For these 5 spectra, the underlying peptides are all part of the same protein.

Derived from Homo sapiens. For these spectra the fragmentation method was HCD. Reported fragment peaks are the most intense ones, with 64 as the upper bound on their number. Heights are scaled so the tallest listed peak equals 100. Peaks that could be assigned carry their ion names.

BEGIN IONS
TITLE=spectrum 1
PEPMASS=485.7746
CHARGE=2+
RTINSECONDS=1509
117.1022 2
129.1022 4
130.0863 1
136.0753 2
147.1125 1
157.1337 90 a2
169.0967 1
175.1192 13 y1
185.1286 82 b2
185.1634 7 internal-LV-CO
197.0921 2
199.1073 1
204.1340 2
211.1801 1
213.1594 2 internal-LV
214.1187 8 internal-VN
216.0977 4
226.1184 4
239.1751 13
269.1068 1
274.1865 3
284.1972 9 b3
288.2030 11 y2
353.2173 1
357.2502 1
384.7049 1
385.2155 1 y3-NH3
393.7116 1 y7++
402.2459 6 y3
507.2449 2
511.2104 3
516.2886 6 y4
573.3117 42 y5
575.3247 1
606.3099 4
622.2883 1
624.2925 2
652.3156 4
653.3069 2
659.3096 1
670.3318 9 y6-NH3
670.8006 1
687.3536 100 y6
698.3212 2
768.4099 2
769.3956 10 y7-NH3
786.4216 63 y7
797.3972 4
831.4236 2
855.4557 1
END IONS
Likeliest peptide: ALVNGNNIR
Confidence: 99%

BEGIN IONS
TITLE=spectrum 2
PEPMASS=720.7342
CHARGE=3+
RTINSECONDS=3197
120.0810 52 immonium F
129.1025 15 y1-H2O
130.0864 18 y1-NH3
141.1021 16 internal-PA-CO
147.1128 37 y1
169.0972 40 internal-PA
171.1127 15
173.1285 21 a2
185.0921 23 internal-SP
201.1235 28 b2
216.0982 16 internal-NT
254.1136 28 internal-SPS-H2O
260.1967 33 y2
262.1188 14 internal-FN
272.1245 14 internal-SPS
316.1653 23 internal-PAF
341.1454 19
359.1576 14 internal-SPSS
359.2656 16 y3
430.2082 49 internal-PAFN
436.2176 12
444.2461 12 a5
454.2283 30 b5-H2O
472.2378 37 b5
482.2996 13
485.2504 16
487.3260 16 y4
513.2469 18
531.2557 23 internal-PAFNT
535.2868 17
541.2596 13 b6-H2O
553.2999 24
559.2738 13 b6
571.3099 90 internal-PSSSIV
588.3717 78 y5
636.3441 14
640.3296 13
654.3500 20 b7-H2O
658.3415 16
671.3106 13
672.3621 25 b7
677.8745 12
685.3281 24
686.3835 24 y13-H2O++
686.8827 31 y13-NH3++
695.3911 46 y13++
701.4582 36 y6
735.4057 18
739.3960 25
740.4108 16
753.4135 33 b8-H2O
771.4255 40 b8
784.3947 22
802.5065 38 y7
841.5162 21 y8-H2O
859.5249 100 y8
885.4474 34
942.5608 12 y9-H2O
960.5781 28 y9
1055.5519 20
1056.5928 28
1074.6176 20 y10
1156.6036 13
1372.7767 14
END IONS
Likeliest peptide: LSPSSSIVPAFNTGTITQVIK
Confidence: 99%

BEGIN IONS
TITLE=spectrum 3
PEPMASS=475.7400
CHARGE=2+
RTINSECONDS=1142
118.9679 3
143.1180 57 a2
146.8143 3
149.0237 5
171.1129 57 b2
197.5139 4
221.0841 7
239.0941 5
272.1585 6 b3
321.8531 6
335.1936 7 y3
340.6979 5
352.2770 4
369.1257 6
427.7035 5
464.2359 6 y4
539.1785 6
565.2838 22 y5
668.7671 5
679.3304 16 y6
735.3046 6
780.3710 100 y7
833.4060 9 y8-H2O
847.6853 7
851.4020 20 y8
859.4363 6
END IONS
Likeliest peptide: VATNTETSK
Confidence: 90%

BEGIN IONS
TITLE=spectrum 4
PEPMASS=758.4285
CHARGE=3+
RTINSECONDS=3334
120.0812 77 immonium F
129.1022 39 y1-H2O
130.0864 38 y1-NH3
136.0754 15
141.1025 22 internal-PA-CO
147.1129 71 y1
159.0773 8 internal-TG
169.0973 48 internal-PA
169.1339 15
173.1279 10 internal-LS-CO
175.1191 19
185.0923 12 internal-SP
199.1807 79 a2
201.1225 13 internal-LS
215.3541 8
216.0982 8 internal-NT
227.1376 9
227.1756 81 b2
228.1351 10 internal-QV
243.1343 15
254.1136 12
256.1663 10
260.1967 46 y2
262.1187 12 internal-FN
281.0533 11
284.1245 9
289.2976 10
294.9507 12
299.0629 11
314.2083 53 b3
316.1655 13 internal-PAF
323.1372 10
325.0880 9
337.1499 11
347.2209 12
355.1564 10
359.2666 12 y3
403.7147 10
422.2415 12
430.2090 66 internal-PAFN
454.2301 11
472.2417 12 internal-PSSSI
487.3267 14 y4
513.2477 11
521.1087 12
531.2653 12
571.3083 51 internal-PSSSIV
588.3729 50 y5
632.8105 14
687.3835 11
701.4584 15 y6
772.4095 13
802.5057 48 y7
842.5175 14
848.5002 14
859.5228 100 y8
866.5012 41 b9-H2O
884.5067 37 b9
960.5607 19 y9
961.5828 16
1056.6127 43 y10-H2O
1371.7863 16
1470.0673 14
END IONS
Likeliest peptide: LLSPSSSIVPAFNTGTITQVIK
Confidence: 99%

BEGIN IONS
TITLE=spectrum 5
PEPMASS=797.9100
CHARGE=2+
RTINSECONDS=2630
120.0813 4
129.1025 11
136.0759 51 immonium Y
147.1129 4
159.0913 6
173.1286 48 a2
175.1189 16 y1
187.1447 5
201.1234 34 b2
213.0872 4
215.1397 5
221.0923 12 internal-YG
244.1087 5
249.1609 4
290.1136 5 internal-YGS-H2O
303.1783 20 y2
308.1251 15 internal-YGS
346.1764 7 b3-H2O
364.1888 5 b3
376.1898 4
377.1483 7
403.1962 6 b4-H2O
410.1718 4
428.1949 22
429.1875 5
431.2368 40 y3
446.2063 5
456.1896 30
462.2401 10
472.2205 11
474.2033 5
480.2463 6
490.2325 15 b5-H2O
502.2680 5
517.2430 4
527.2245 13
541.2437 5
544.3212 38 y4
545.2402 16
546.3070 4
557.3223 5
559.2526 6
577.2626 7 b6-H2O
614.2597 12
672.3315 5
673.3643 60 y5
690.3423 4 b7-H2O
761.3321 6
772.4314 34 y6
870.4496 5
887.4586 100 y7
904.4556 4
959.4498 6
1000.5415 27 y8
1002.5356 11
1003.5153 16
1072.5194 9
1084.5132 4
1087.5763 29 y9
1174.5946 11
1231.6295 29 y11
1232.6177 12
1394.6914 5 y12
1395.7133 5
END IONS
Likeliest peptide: SIYGSSIDVELQQR
Confidence: 99%

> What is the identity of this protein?
AP-1 complex subunit gamma-1 (AP1G1, O43747).

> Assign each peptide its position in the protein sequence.
VATNTETSK (274-282), ALVNGNNIR (371-379), SIYGSSIDVELQQR (549-562), LLSPSSSIVPAFNTGTITQVIK (762-783), LSPSSSIVPAFNTGTITQVIK (763-783).

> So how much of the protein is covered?
Covered: 54 of 822 residues = 7%.